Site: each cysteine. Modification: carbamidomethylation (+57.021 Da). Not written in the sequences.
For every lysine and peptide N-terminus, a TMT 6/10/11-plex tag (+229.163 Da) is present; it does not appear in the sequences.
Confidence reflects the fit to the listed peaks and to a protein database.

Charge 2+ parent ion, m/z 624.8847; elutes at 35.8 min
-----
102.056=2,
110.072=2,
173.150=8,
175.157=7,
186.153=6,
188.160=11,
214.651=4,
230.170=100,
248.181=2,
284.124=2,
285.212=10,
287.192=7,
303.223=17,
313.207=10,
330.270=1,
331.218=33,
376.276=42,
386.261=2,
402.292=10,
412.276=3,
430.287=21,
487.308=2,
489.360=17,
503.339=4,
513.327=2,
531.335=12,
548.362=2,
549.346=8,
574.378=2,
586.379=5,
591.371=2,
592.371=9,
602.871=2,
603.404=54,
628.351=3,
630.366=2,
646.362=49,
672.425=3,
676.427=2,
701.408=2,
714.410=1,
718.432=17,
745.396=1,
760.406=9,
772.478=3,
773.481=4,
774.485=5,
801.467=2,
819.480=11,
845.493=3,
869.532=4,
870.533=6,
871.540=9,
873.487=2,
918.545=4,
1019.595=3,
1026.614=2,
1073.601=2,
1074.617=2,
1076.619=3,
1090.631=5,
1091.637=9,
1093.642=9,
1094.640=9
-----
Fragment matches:
cleaved tag 230.170
y3 603.404
b4 646.362
y1 376.276
b1 331.218
b2 430.287
a1 303.223
y2 489.360
y5 819.480
a2 402.292
b5 760.406
y3-NH3 586.379
y6 918.545
a6 845.493
b4-H2O 628.351
b2-H2O 412.276
b6 873.487
Imm-E 102.056
y5-H2O 801.467
Leading candidate: TVSENLK (probable, 95%)
Modified residues: only the fixed ones | Matched intensity: 64% | Backbone bonds with an ion: 5 of 6 | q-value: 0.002

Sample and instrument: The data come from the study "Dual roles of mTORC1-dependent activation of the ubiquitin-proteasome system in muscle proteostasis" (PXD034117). The sample was obtained from Mus musculus. The sample: material: skeletal muscle. Protease for the digest: trypsin. Mass spectrometer: Q Exactive HF.